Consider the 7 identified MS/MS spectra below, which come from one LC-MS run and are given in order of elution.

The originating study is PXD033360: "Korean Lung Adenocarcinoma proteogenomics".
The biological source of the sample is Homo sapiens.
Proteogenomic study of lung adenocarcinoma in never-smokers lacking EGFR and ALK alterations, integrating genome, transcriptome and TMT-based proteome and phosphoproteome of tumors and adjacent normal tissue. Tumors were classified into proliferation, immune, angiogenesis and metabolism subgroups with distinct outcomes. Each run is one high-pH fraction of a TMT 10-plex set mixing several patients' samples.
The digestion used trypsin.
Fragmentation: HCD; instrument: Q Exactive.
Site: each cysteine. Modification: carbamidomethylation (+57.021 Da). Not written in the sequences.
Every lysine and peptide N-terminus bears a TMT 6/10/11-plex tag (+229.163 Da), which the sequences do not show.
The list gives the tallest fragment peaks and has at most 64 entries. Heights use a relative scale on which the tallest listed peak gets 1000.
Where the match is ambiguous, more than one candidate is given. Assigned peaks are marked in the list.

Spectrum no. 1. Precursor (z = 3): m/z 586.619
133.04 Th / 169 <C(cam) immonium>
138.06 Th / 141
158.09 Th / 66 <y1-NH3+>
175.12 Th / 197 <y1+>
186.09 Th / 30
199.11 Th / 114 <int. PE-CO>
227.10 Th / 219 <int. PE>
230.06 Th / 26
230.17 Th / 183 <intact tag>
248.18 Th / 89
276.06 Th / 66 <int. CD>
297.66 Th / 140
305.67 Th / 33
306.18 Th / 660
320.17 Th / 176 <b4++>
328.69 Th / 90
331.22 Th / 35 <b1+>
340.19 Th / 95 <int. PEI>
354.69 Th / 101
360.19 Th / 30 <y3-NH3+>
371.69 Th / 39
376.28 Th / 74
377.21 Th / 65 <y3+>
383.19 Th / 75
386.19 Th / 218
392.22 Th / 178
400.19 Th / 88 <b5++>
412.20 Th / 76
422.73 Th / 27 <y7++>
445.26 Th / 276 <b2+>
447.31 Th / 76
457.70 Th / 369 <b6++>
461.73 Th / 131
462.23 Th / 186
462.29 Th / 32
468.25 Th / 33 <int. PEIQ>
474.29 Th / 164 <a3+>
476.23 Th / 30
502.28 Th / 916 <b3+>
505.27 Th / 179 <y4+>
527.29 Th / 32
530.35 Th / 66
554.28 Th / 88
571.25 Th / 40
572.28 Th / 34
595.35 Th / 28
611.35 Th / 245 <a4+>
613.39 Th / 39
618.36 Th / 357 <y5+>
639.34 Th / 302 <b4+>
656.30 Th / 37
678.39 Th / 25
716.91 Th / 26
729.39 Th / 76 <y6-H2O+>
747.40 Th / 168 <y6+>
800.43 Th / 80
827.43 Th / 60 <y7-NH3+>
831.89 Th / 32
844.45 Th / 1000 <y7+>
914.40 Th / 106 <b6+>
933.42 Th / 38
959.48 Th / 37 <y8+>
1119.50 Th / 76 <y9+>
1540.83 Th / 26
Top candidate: TNGHCDPEIQTTR
Conf.: 0.99
Share of listed intensity explained: 66%
Measured neutral mass: 1756.835 Da
Residues the ladder does not order: none

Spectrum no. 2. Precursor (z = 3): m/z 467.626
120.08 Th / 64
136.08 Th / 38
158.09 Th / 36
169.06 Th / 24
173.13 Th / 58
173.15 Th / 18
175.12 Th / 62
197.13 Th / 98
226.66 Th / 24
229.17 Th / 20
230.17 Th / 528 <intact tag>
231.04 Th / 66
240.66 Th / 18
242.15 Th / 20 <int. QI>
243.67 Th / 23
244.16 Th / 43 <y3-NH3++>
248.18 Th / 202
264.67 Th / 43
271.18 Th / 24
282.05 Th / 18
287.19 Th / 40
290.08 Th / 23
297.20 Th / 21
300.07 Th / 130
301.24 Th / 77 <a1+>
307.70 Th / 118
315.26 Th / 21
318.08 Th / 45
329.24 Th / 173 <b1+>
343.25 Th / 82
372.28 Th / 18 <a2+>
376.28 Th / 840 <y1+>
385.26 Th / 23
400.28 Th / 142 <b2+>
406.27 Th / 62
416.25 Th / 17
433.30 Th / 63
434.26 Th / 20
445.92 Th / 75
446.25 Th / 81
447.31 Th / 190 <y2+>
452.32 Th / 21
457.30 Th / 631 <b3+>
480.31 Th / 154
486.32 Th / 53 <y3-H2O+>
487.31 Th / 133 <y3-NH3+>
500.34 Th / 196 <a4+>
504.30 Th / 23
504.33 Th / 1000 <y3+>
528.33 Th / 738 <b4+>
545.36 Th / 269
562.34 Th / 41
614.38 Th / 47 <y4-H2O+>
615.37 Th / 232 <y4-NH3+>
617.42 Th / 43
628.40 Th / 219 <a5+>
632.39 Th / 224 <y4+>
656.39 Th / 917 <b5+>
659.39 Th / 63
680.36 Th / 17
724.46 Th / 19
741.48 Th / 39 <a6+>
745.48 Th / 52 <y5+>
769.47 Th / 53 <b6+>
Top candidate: VAGAQIQGAK
Conf.: 0.99
Share of listed intensity explained: 74%
Measured neutral mass: 1399.856 Da
Residues the ladder does not order: none

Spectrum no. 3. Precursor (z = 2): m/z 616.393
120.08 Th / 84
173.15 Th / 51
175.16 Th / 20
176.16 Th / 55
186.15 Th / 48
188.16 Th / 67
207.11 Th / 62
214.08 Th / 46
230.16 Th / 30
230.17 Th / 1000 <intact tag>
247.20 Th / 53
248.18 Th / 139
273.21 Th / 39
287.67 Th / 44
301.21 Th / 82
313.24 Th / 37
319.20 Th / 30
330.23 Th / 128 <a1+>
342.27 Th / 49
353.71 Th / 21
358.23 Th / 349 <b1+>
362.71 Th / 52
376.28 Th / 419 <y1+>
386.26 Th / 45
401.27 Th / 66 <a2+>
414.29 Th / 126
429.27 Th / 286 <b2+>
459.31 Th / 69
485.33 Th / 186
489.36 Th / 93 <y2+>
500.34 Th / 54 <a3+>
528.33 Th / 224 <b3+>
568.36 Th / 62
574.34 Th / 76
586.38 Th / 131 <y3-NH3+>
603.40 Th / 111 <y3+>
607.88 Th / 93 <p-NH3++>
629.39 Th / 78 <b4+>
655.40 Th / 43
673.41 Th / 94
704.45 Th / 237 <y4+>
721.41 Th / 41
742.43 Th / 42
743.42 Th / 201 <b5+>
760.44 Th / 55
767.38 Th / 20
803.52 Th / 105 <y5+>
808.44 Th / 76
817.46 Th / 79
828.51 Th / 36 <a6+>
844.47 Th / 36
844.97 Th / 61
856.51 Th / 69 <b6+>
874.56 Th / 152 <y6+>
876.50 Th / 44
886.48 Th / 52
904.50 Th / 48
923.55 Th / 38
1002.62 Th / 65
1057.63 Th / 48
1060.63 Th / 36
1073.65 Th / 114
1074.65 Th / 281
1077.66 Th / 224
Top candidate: QAVTNLK
Conf.: 0.99
Share of listed intensity explained: 56%
Measured neutral mass: 1230.771 Da
Residues the ladder does not order: none

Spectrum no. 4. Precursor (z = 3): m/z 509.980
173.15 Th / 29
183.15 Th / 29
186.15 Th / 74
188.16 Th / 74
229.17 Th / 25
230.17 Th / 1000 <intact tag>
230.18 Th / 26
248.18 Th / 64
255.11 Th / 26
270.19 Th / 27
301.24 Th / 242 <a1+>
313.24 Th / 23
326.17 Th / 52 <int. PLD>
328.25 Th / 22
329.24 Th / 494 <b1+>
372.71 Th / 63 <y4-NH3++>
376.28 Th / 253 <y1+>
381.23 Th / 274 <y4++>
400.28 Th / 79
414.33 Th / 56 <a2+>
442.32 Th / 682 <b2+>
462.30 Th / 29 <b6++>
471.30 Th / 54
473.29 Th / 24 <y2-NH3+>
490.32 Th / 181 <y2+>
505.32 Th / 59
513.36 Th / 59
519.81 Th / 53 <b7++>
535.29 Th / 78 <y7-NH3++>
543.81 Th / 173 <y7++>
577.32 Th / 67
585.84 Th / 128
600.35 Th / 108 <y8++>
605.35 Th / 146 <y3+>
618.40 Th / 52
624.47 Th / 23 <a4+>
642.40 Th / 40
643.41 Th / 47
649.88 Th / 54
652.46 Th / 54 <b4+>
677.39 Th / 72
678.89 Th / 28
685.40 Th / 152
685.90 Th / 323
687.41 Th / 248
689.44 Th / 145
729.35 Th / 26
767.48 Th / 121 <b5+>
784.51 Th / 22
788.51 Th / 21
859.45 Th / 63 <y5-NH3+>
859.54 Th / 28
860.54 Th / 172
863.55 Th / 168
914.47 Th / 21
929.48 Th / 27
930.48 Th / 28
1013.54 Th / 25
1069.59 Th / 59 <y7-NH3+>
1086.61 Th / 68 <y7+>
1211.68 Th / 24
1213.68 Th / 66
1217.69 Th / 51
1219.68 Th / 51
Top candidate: VIPLDRDNK
Conf.: 0.99
Share of listed intensity explained: 61%
Measured neutral mass: 1526.918 Da
Residues the ladder does not order: P3-L4

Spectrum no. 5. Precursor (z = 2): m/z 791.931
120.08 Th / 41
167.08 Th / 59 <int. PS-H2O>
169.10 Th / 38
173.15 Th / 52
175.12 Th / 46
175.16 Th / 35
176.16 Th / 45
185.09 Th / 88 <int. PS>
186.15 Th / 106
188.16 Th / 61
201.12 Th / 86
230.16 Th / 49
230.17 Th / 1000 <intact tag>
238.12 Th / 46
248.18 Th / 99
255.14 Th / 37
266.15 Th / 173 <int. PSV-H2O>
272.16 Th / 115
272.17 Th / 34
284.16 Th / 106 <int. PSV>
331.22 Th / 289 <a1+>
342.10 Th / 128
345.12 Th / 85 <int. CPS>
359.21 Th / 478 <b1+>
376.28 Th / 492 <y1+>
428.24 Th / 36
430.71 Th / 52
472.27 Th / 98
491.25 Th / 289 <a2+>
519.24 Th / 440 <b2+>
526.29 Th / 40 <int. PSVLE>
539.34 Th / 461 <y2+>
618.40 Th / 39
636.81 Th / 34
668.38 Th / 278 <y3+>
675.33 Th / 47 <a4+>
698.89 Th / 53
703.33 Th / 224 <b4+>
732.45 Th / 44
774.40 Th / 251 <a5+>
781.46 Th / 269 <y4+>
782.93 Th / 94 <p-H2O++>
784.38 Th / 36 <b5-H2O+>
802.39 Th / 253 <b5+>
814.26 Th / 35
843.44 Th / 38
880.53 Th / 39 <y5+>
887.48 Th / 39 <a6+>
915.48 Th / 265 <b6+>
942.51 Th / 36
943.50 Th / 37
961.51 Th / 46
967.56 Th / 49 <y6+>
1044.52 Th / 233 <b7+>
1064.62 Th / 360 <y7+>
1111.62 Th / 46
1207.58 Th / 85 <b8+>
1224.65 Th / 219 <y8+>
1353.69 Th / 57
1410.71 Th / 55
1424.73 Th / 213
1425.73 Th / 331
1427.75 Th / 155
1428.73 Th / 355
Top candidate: ECPSVLEYK
Conf.: 0.99
Share of listed intensity explained: 71%
Measured neutral mass: 1581.847 Da
Residues the ladder does not order: none

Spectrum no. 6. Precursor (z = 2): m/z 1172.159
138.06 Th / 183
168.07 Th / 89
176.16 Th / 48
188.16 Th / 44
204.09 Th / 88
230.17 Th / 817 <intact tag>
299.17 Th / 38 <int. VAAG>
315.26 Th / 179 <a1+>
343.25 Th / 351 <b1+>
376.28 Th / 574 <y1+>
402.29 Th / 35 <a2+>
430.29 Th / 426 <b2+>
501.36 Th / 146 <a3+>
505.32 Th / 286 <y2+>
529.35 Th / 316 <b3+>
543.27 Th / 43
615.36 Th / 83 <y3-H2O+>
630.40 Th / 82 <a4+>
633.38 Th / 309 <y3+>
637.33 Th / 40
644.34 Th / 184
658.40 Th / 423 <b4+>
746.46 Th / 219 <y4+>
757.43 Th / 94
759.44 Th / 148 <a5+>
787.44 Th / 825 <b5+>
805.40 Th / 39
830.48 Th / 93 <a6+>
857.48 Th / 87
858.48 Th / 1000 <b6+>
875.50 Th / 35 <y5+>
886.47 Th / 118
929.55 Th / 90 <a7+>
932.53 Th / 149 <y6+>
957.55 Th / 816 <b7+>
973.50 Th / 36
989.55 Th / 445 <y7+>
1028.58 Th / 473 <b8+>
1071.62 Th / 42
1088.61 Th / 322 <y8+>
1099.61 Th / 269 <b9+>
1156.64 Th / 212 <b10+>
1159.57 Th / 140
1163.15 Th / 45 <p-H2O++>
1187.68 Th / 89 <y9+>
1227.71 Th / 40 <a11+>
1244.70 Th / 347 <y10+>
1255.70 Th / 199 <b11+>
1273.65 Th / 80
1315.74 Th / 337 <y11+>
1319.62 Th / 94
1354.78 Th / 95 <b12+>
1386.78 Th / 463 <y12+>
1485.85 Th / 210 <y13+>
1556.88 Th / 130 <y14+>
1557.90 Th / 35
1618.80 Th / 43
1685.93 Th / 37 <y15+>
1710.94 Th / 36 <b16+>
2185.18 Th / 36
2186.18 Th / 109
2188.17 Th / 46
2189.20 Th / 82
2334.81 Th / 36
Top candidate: LSVEEAVAAGVVGGEIQEK
Conf.: 0.99
Share of listed intensity explained: 86%
Measured neutral mass: 2342.303 Da
Residues the ladder does not order: none

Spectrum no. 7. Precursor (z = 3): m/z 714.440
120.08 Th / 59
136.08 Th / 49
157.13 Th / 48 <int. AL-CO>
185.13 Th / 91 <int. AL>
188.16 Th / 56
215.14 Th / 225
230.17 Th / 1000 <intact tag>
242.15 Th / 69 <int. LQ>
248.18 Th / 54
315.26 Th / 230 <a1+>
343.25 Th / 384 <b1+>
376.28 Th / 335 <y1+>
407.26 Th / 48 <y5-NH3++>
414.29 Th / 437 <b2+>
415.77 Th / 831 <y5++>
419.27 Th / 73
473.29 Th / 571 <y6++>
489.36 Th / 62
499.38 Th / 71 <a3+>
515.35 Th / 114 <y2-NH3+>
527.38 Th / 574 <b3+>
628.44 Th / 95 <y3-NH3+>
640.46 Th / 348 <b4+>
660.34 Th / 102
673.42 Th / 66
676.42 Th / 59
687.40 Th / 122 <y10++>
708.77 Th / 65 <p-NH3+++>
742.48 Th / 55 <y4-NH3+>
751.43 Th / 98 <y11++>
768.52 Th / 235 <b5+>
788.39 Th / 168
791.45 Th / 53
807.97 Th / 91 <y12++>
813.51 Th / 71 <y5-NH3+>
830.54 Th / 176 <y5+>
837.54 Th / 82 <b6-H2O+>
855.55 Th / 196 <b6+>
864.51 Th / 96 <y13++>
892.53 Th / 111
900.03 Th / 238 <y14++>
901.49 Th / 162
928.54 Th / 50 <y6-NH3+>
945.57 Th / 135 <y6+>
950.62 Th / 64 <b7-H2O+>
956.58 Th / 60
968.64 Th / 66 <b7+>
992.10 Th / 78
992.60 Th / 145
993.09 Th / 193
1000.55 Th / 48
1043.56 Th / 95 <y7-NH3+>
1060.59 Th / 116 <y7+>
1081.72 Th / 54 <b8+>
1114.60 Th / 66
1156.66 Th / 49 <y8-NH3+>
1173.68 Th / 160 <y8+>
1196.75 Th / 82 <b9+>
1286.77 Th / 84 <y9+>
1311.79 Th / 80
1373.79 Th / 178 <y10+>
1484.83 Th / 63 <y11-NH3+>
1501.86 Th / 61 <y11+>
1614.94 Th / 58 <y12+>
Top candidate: IALLQSLLDDANLRK
Conf.: 0.99
Share of listed intensity explained: 80%
Measured neutral mass: 2140.298 Da
Residues the ladder does not order: A11-R14